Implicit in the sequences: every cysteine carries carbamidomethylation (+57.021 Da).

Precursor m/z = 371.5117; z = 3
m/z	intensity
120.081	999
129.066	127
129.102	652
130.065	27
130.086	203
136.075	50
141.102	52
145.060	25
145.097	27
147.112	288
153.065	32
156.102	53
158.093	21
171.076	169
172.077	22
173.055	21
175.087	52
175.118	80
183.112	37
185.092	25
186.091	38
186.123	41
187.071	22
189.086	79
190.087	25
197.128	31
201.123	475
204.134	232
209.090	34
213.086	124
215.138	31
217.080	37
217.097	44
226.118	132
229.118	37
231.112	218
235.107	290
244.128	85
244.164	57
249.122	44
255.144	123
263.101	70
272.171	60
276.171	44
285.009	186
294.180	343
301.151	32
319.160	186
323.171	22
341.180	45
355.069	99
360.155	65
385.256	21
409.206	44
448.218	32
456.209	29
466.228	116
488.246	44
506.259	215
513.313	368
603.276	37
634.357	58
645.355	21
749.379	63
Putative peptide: TDFDKPDFK
Confidence: almost certain
Modifications: none; Molecular formula: C51H73N11O17; Error: -4.8 ppm; Intensity explained: 44%; Bonds covered: 7 of 8
Identified fragments:
mz,ion
120.08,imm(F)
129.10,y1-H2O
130.09,y1-NH3
147.11,y1
189.09,a2
217.08,b2
276.17,y2-H2O
294.18,y2
341.18,int(DKP)
360.16,int(PDF)
409.21,y3
456.21,int(DKPD)
488.25,y4-H2O
506.26,y4
634.36,y5
749.38,y6

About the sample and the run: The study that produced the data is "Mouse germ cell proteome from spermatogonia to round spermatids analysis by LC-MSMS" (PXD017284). Source species: Mus musculus. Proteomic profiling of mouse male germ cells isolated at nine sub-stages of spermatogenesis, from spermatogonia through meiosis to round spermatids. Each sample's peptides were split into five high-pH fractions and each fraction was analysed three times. Sample details: material: male germ cells; fraction: fraction 1. Protease used: trypsin. These are HCD spectra acquired on Q Exactive HF.